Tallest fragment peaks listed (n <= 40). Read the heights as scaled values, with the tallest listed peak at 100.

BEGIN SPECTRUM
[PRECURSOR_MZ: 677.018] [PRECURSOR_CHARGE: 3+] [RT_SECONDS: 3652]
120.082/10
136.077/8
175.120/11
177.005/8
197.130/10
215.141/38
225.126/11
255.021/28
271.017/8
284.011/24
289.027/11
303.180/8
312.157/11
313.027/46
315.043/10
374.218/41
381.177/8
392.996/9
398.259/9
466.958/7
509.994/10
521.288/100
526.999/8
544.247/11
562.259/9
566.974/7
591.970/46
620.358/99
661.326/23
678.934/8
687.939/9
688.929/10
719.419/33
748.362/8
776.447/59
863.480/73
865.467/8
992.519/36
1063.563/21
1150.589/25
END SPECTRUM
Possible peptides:
1. ELSSYVSISAESGVVFAQR: 0.99
PTMs: none | Chemical formula: C89H141N23O31 | Monoisotopic mass: 2028.0164 Da | Matched intensity: 68% | From protein: Protocadherin gamma-B4 (PCDHGB4, Q9UN71) | Organism: Homo sapiens | Observed mass: 2028.032 Da
Ions assigned:
120.082: Imm-F
136.077: Imm-Y
175.120: y1
215.141: a2
225.126: b2-H2O
303.180: y2
312.157: b3-H2O
374.218: y3
521.288: y4
562.259: b5-H2O
620.358: y5
661.326: b6-H2O
719.419: y6
748.362: b7-H2O
776.447: y7
863.480: y8
992.519: y9
1063.563: y10
1150.589: y11

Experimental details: This one is from Homo sapiens. Proteolysis: trypsin. The spectra were recorded with HCD fragmentation.